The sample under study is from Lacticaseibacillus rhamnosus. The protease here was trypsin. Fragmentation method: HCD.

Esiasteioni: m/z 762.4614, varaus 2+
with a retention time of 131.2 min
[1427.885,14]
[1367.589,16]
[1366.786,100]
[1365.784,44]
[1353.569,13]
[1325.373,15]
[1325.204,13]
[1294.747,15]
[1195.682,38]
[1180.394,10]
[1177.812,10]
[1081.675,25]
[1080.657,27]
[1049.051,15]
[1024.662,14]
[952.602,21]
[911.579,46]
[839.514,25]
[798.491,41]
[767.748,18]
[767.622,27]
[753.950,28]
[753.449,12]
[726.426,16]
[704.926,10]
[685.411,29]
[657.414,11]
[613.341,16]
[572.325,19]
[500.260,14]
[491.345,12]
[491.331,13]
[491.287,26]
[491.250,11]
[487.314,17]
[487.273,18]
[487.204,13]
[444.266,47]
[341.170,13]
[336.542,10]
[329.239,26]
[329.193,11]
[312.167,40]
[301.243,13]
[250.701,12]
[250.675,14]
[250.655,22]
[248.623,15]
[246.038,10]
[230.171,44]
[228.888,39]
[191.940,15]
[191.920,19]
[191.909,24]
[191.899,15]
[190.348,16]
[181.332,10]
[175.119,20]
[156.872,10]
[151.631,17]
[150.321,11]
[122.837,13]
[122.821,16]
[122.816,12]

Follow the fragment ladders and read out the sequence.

Charge 2+ and m/z 762.4614 put the neutral mass of the precursor at 1522.908 Da.

y series | from C-terminus | start H2O + H+ (19.018):
y1 175.119: +156.101 = R
y3 329.193: +154.074 = a gap that may be G + P (this step gives no order)
y5 500.260: +171.067 = a gap that may be G + N (this step gives no order)
y6 613.341: +113.081 = L/I
y7 726.426: +113.085 = L/I
y8 839.514: +113.088 = L/I
y9 952.602: +113.088 = L/I
y10 1080.657: +128.055 = Q
y11 1195.682: +115.025 = D
Last y -> MH+ (whole peptide): 328.23 = V with the terminal +229.16

Starting from a proton (1.007), the b series reads from the N-terminus:
b1 329.239: +328.232 = V with the terminal +229.16
b2 444.266: +115.027 = D
b3 572.325: +128.059 = Q
b4 685.411: +113.086 = L/I
b5 798.491: +113.080 = L/I
b6 911.579: +113.088 = L/I
b7 1024.662: +113.083 = L/I
b8 1081.675: +57.013 = G

The complement of y 329.193 lies 114.05 from b 1081.675: N

Reading, N- to C-terminus: (+229.16)-VDQLLLLGN[154.074]R (unresolved stretches are given as masses). Mass does not tell L from I, so L stands for either.

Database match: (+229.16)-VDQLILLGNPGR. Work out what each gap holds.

The gap of 154.074 is PG, calculated 154.074.
The whole peptide comes to 1522.903 Da, against 1522.908 measured.

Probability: 99%
Explained peaks:
* 444.266 = b2
* 911.579 = b6
* 230.171 = cleaved tag
* 798.491 = b5
* 312.167 = y3-NH3
* 1195.682 = y11
* 685.411 = b4
* 753.950 = parent-NH3 2+
* 1080.657 = y10
* 329.239 = b1
* 1081.675 = b8
* 839.514 = y8
* 952.602 = y9
* 175.119 = y1
* 572.325 = b3
* 726.426 = y7
* 613.341 = y6
* 1024.662 = b7
* 500.260 = y5
* 301.243 = a1
* 753.449 = parent-H2O 2+
* 329.193 = y3
* 657.414 = a4